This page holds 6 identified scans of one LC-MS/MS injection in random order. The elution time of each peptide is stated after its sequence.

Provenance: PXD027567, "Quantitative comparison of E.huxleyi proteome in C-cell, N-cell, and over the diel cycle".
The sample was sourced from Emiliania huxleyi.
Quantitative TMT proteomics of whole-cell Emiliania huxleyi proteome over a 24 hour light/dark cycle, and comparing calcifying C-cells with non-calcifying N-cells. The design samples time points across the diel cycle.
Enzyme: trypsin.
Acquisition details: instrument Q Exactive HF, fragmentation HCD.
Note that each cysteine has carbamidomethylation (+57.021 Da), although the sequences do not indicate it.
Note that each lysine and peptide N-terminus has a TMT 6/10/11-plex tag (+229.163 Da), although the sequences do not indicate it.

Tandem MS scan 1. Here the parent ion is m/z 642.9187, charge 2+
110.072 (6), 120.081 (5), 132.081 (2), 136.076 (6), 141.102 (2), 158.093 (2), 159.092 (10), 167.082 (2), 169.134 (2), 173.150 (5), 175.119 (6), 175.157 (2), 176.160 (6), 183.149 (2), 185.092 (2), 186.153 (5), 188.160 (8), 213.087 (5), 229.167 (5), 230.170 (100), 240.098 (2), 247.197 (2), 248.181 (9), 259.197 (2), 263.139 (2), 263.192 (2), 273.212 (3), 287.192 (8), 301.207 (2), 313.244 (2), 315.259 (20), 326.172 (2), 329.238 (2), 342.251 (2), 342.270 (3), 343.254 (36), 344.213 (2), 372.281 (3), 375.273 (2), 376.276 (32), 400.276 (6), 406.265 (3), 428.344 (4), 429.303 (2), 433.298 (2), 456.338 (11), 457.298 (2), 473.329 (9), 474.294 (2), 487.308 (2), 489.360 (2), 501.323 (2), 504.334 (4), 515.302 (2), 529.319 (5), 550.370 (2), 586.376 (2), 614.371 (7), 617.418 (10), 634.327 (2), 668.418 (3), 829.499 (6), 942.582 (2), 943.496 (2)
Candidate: LLPDLQK, good, 95%
Matched peaks: y(1) +K 376.276, y(2) +Q 504.334, y(3) +L 617.418, y(5) +PD 829.499, y(6) +L 942.582, b(1) +L 343.254, b(2) +L 456.338, b(4) +PD 668.418, y(2)-17 487.308, a(1) 315.259, a(2) 428.344, internal LPD 326.172, intact tag 230.170
Elution time: 158.2 minutes

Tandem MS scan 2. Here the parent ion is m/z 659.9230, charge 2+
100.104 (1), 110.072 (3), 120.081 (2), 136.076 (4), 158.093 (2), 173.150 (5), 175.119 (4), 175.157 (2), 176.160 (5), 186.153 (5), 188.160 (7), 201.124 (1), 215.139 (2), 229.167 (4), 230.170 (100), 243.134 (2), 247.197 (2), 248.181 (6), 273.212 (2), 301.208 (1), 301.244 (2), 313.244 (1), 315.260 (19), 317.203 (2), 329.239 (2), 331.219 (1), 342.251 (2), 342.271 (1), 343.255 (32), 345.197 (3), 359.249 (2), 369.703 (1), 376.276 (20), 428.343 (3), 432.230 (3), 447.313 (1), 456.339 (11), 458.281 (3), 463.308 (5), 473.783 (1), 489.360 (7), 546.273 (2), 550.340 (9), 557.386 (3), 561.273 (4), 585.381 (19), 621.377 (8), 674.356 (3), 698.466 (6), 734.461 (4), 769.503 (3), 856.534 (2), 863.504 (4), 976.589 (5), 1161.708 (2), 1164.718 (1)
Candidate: LIELASSK, firm, 99%
Matched peaks: y(1) +K 376.276, y(2) +S 463.308, y(3) +S 550.340, y(4) +A 621.377, y(5) +L 734.461, y(6) +E 863.504, y(7) +I 976.589, b(1) +L 343.255, b(2) +I 456.339, b(3) +E 585.381, b(4) +L 698.466, b(5) +A 769.503, b(6) +S 856.534, y(1)-17 359.249, a(1) 315.260, a(2) 428.343, a(3) 557.386, internal IE-28 215.139, internal IE 243.134, intact tag 230.170
Elution time: 144.9 minutes

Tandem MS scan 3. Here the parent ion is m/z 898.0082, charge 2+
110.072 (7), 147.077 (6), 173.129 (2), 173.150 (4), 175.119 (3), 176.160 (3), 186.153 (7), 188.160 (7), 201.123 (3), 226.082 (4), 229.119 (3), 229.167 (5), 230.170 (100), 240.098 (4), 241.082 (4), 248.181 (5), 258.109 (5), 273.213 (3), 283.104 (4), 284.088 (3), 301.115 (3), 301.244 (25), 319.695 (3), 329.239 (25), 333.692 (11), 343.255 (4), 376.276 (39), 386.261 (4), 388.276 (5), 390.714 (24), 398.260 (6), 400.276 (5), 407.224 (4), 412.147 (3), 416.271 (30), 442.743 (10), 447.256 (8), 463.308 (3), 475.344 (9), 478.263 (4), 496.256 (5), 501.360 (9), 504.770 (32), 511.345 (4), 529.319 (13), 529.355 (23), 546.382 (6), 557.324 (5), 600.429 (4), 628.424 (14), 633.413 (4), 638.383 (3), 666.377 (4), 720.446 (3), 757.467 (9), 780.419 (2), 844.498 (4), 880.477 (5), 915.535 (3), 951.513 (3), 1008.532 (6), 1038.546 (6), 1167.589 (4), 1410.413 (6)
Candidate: VSLVESACSSAVK, firm, 99%
Matched peaks: y(1) +K 376.276, y(2) +V 475.344, y(3) +A 546.382, y(4) +S 633.413, y(5) +S 720.446, y(6) +C 880.477, y(7) +A 951.513, y(8) +S 1038.546, y(9) +E 1167.589, b(1) +V 329.239, b(2) +S 416.271, b(3) +L 529.355, b(4) +V 628.424, b(5) +E 757.467, b(6) +S 844.498, b(7) +A 915.535, b(2)-18 398.260, b(3)-18 511.345, a(1) 301.244, a(2) 388.276, a(3) 501.360, a(4) 600.429, internal SL-28 173.129, internal SL 201.123, internal VE 229.119, intact tag 230.170
Elution time: 130.6 minutes

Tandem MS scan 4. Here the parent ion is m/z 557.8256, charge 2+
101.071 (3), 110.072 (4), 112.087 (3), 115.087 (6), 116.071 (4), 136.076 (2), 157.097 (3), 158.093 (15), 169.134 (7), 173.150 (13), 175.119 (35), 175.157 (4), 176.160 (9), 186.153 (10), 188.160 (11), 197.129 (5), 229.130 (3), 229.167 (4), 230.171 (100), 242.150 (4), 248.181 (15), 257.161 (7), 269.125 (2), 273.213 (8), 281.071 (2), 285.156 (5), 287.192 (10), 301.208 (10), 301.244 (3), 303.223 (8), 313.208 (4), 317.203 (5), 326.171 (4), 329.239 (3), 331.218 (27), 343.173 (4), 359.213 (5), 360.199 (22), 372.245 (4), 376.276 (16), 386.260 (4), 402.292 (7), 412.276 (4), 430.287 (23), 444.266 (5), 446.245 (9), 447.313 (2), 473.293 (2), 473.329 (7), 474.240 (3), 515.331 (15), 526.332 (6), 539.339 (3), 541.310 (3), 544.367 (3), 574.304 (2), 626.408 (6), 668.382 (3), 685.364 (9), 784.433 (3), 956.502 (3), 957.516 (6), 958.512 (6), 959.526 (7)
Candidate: TVPVEGGAR, firm, 99%
Matched peaks: y(1) +R 175.119, y(4) +GGA 360.199, y(7) +PVE 685.364, y(8) +V 784.433, b(1) +T 331.218, b(2) +V 430.287, b(4) +PV 626.408, y(1)-17 158.093, y(2)-17 229.130, y(4)-17 343.173, b(2)-18 412.276, a(1) 303.223, a(2) 402.292, internal PVE 326.171, immonium R-17 112.087, intact tag 230.171
Elution time: 29.9 minutes

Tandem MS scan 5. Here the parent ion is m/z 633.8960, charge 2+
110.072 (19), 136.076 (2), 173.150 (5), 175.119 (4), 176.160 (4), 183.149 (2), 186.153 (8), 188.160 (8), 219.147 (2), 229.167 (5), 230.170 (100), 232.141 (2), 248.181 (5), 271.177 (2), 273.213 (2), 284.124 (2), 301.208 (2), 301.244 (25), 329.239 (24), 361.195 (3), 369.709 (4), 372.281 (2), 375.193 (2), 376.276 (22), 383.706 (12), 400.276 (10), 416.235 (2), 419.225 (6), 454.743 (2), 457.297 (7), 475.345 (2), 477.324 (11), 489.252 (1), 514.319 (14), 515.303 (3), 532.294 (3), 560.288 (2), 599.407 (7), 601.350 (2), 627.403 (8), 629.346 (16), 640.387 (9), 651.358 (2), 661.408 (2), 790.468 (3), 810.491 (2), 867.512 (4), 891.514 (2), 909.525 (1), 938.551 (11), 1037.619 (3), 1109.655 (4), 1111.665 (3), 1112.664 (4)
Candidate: VAGGIYTK, firm, 99%
Matched peaks: y(1) +K 376.276, y(2) +T 477.324, y(3) +Y 640.387, y(5) +GI 810.491, y(6) +G 867.512, y(7) +A 938.551, b(1) +V 329.239, b(2) +A 400.276, b(3) +G 457.297, b(4) +G 514.319, b(5) +I 627.403, b(6) +Y 790.468, b(7) +T 891.514, a(1) 301.244, a(2) 372.281, a(5) 599.407, immonium Y 136.076, intact tag 230.170
Elution time: 80.2 minutes

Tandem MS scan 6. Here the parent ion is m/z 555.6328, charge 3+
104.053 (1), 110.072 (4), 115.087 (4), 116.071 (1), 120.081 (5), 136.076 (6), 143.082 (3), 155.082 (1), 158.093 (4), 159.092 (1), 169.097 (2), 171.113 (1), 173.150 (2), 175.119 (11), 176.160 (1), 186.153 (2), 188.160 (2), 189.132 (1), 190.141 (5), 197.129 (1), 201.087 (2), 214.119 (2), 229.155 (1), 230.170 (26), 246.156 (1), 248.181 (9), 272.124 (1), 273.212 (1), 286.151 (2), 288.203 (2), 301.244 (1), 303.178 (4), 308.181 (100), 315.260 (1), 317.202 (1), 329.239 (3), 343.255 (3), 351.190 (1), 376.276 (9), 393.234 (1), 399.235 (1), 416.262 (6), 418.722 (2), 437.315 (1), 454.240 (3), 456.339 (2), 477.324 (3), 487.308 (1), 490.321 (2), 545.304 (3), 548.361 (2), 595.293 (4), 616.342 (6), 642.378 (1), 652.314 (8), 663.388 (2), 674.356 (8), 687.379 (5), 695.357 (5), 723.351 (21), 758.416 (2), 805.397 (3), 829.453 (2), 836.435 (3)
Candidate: YSDGAIAAAAELGAR, firm, 99%
Matched peaks: y(1) +R 175.119, y(2) +A 246.156, y(3) +G 303.178, y(4) +L 416.262, y(5) +E 545.304, y(6) +A 616.342, y(7) +A 687.379, y(8) +A 758.416, y(9) +A 829.453, b(1) +Y 393.234, b(3) +SD 595.293, b(4) +G 652.314, b(5) +A 723.351, b(6) +I 836.435, y(1)-17 158.093, y(3)-17 286.151, y(4)-17 399.235, a(5) 695.357, internal AAA 214.119, internal AAE 272.124, immonium Y 136.076, intact tag 230.170
Elution time: 145.9 minutes